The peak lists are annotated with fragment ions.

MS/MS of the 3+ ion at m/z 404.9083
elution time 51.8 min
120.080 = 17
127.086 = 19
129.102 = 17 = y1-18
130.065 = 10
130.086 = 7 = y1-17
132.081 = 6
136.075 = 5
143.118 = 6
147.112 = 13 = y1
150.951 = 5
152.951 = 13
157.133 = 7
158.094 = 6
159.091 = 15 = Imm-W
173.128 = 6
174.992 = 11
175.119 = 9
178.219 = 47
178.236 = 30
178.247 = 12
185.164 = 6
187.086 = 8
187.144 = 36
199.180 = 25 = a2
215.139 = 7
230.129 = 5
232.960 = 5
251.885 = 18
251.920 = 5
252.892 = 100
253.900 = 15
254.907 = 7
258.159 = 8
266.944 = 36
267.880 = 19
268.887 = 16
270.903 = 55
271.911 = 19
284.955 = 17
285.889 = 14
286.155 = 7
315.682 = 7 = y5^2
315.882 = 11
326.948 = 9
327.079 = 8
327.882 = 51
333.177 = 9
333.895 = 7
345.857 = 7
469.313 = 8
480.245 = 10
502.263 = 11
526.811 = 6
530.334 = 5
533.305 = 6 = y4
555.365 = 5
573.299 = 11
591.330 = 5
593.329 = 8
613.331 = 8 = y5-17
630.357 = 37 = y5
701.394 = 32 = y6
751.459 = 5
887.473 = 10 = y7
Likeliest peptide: LIVWAPTREK
Match confidence: 99%
Alternatives: -
Formula: C57H93N15O14
Theoretical neutral mass: 1211.7026 Da
Precursor mass error: +0.4 ppm
Share of listed intensity explained: 18%
Measured neutral mass: 1211.703 Da
Residues the ladder does not order: L1-V3, T7-E9

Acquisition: Sample source (organism): Arabidopsis thaliana. Sample details: strain: Col-0; method: IP-MS, 140 min gradient, Orbitrap. Digested with trypsin. How were the ions fragmented? By HCD.